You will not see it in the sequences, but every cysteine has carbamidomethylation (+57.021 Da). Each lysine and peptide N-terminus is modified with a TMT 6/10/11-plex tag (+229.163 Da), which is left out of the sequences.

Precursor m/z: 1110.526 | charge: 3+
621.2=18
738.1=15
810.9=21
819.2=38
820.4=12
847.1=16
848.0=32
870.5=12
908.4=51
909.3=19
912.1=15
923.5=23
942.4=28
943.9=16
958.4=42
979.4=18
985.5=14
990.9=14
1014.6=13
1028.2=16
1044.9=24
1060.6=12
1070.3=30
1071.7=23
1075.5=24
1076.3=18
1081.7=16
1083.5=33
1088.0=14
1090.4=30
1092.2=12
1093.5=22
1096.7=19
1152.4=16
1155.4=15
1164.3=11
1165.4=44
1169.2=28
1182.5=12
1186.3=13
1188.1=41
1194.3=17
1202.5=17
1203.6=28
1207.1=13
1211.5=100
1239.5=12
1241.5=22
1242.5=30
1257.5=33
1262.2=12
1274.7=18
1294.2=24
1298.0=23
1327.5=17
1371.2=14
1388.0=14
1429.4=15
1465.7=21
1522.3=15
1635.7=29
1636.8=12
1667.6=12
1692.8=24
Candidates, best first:
  GLP[Oxidation]GP[Oxidation]PGAP[Oxidation]GPQGFQGPP[Oxidation]GEPGEP[Oxidation]GASGPM[Oxidation]GPR	10%
  GLP[Oxidation]GP[Oxidation]PGAP[Oxidation]GPQGFQGPPGEP[Oxidation]GEP[Oxidation]GASGPM[Oxidation]GPR	10%
  GLP[Oxidation]GPP[Oxidation]GAP[Oxidation]GPQGFQGP[Oxidation]PGEPGEP[Oxidation]GASGPM[Oxidation]GPR	10%
Observed mass: 3328.556 Da
Peak annotations, taking the likeliest candidate:
958.4	y_10
1241.5	y_13
819.2	y_17^2
848.0	y_18^2
912.1	y_19^2
985.5	y_20^2
1211.5	y_25^2
1465.7	y_31^2
1522.3	y_32^2
908.4	b_8
1635.7	b_15
1692.8	b_16
847.1	b_16^2
1044.9	b_20^2
1093.5	b_21^2
1060.6	b_10-18
909.3	b_8 isotope
1636.8	b_15 isotope

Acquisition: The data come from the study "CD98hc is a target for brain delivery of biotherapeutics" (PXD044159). The sample was obtained from Homo sapiens. enzyme=trypsin. Instrument: Orbitrap Fusion (fragmentation by CID). Fragment m/z values are accurate only to about 0.5.